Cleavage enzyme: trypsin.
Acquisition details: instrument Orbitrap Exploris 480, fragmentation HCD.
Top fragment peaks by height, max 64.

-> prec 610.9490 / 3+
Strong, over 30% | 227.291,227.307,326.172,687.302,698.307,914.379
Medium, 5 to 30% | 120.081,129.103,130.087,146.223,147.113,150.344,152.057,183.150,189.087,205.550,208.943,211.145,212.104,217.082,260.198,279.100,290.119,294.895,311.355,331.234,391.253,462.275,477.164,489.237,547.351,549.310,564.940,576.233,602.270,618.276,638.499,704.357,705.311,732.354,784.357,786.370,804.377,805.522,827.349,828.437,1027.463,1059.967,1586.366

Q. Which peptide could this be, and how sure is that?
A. PIDYESVISEC[Methylthio]SMALK
Confidence: almost certain

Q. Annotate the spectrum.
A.
147.113  y1
260.198  y2
331.234  y3
462.275  y4
549.310  y5
698.307  y6
827.349  y7
914.379  y8
1027.463  y9
211.145  b2
326.172  b3
489.237  b4
618.276  b5
705.311  b6
804.377  b7
129.103  y1-H2O
130.087  y1-NH3
687.302  b6-H2O
786.370  b7-H2O
183.150  a2
189.087  int. ES-CO
217.082  int. ES
279.100  int. DY
290.119  int. SMA

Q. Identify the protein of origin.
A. Protein CLMP1 (CLMP1, O48802), residues 104 to 119 (not unique: other genes encoding it, 1).

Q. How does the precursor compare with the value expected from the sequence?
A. Referenced to the computed m/z of 610.9489, the error is +0.1 ppm.

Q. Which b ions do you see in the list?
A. b2, b3, b4, b5, b6 and b7.